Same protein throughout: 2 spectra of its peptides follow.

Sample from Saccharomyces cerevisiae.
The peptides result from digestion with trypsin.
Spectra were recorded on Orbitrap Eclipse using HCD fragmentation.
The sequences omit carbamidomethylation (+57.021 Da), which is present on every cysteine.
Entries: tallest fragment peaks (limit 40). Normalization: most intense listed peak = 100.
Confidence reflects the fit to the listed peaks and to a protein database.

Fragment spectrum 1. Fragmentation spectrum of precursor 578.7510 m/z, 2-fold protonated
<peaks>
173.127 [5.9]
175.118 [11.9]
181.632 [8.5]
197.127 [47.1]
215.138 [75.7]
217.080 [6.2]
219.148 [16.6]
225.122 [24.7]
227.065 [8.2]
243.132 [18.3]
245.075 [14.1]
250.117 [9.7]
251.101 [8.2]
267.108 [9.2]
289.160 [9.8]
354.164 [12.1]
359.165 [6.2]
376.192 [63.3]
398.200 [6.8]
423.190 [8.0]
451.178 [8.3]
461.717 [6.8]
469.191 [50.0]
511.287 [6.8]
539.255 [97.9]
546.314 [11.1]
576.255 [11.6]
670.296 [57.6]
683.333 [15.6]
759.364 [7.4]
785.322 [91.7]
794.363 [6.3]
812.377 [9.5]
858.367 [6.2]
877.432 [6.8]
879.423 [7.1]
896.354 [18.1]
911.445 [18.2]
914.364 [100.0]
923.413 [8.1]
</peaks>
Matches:
  ELEDMYSNR (confidence 0.99)
Fragment annotation: y7 = 914.364, y4 = 539.255, y6 = 785.322, a2 = 215.138, y3 = 376.192, y5 = 670.296, b4-18 = 469.191, b2-18 = 225.122, b2 = 243.132, y7-18 = 896.354, internal-ED = 245.075, b3-18 = 354.164, y1 = 175.118, y2 = 289.160, internal-ED-18 = 227.065, internal-YS = 251.101, y3-17 = 359.165, internal-ED-28 = 217.080

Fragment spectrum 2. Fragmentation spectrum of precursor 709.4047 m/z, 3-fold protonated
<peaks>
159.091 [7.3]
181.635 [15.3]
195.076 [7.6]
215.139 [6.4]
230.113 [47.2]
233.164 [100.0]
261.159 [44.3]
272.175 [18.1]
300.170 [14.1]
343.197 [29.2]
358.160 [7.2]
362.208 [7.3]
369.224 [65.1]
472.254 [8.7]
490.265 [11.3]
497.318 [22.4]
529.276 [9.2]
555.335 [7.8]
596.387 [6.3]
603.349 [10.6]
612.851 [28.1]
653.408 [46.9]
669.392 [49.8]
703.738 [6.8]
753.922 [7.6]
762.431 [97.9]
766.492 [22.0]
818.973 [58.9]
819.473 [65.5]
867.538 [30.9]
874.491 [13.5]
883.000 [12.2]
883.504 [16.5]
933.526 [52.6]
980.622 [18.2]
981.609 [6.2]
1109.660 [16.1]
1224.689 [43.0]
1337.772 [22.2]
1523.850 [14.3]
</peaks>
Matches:
  FITQLWIDELTLGVKPPR (confidence 0.99)
Fragment annotation: a2 = 233.164, y13(2+) = 762.431, y14(2+) 13C = 819.473, y3 = 369.224, y14(2+) = 818.973, y16(2+) = 933.526, y12(2+) = 669.392, internal-TQ = 230.113, y6 = 653.408, b2 = 261.159, y11 = 1224.689, y8 = 867.538, internal-ITQ = 343.197, y11(2+) = 612.851, y4 = 497.318, y12 = 1337.772, y7 = 766.492, y9 = 980.622, y2 = 272.175, y15(2+) 13C = 883.504, y10 = 1109.660, y13 = 1523.850, internal-LW = 300.170, y15-17(2+) = 874.491, y15(2+) = 883.000, b4 = 490.265, b5 = 603.349, internal-TQLW = 529.276, b4-18 = 472.254, y10(2+) = 555.335, y13-17(2+) = 753.922, immonium W = 159.091, b3 = 362.208, internal-IDE = 358.160, internal-IT = 215.139, y5 = 596.387

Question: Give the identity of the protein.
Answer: Tricalbin-1 (TCB1, Q12466).

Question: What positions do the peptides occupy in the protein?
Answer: FITQLWIDELTLGVKPPR (215-232), ELEDMYSNR (840-848).

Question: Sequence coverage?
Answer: 27 of 1186 residues (2%).